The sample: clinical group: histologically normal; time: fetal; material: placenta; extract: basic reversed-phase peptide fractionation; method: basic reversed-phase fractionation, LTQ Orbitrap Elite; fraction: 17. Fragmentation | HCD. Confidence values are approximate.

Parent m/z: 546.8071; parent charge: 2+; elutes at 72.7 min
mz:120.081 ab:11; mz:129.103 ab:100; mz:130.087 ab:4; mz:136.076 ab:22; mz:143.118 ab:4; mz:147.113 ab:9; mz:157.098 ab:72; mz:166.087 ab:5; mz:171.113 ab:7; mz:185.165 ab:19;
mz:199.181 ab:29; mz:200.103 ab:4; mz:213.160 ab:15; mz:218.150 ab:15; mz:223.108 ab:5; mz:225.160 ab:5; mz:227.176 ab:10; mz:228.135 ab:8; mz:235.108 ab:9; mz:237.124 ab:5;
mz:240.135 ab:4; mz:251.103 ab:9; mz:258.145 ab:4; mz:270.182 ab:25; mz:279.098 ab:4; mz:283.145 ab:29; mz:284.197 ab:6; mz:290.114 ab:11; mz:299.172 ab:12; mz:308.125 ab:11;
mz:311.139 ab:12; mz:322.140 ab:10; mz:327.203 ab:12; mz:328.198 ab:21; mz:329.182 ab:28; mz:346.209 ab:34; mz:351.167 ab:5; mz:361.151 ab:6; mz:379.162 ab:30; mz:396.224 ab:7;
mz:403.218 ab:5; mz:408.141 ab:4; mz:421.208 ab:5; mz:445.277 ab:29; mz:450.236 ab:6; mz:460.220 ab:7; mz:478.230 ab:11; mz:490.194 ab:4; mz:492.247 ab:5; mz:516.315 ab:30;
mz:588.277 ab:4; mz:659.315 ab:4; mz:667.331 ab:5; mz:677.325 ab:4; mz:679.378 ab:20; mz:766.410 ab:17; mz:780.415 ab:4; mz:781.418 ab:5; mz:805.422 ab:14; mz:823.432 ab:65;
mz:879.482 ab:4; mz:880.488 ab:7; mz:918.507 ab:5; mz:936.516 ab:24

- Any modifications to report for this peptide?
  Yes - carbamylation on the N-terminus.

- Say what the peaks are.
  a1 (129.103); y1-NH3 (130.087); imm(Y) (136.076); internal LG-CO (143.118); y1 (147.113); b1 (157.098); internal LG (171.113); internal QA (200.103); y2 (218.150); internal SY-CO (223.108); internal VQ (228.135); internal YA (235.108); internal LGS-H2O (240.135); internal SY (251.103); internal LGS (258.145); b2 (270.182); internal GSY-H2O (290.114); internal AVQ (299.172); internal GSY (308.125); internal SYA (322.140); b3 (327.203); y3-H2O (328.198); y3-NH3 (329.182); y3 (346.209); internal GSYA (379.162); b4-H2O (396.224); y8-H2O(2+) (403.218); internal LGSY (421.208); y4 (445.277); y5 (516.315); y6 (679.378); y7 (766.410); y8-H2O (805.422); y8 (823.432); y9-H2O (918.507); y9 (936.516)

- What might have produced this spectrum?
  (carb)-LLGSYAVQAK
Match confidence: near certain
Other contenders: nothing close

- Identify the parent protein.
  Ezrin (EZR, P15311), residues 124 to 133.

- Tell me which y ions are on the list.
  y1, y2, y3, y4, y5, y6, y7, y8 and y9.

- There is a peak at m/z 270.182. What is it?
  The signal at m/z 270.182 is annotated b2: the first 2 residues (LL), charge 1+.

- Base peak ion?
  For m/z 129.103, the assignment is a1: the first residue (L), charge 1+, minus CO.